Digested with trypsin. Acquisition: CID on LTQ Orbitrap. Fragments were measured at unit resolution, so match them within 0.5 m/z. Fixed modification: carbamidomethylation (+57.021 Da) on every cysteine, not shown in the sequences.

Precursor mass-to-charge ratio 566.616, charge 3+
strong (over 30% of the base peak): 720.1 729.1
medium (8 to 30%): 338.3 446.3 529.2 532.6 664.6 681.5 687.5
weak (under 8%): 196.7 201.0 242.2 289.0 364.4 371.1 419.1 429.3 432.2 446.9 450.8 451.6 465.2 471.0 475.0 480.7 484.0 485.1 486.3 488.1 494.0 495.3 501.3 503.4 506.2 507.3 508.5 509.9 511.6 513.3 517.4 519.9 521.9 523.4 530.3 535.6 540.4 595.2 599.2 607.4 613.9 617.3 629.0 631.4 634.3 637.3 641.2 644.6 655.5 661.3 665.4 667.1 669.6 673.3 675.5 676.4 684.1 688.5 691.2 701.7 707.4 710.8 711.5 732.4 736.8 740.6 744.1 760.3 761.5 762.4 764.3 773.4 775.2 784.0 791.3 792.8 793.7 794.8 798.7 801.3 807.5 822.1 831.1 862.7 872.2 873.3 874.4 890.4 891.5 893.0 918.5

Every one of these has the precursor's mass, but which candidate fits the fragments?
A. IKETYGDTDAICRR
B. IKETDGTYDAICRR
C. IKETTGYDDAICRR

IKETYGDTDAICRR, choice A. Per candidate, the matched b and y ions number 15 for A, 11 for B and 11 for C.

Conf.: 0.99
Explained peaks: 729.1 = y12^2, 720.1 = y12-H2O^2, 664.6 = y11^2, 529.2 = y13^3, 532.6 = y9^2, 338.3 = y5^2, 371.1 = b3, 242.2 = b2